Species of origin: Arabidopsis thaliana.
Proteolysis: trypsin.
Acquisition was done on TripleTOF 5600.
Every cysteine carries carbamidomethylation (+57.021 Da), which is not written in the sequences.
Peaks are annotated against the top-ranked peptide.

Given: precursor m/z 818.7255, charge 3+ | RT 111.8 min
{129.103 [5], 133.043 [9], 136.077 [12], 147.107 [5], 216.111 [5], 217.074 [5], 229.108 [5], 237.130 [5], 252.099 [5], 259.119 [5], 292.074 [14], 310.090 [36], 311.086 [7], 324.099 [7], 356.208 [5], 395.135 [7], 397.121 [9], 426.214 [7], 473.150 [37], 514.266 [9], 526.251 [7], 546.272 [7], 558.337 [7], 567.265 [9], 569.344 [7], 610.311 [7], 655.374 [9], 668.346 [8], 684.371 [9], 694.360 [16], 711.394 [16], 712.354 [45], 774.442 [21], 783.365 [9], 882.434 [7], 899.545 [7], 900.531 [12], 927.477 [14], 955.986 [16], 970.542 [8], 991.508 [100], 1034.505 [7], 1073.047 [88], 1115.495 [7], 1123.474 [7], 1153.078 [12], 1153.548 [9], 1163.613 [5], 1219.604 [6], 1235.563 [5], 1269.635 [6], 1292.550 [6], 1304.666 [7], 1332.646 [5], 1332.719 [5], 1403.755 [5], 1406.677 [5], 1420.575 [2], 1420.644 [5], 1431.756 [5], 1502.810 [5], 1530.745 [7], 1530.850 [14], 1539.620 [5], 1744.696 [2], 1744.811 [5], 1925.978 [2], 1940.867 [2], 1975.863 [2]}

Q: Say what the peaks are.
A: 991.508 -> b(20)++, 1073.047 -> b(21)++, 712.354 -> b(6), 473.150 -> y(3), 310.090 -> y(2), 955.986 -> b(19)++, 694.360 -> b(6)-H2O, 1530.850 -> b(15), 927.477 -> b(18)++, 136.077 -> Imm-Y, 1153.078 -> b(22)++, 133.043 -> Imm-C(cam), 514.266 -> b(4), 684.371 -> a(6), 324.099 -> internal YC, 395.135 -> internal AYC, 546.272 -> b(10)++, 610.311 -> b(12)++, 1219.604 -> b(12), 1420.644 -> y(14), 1235.563 -> y(11), 1403.755 -> a(14), 1431.756 -> b(14), 1940.867 -> y(19)

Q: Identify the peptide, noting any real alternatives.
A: DRELPTPPQGAGLVVHDAGAYCM
Conf.: 99%
Could also be: none close

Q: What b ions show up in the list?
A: b4, b6, b10, b12, b14, b15, b18, b19, b20, b21 and b22.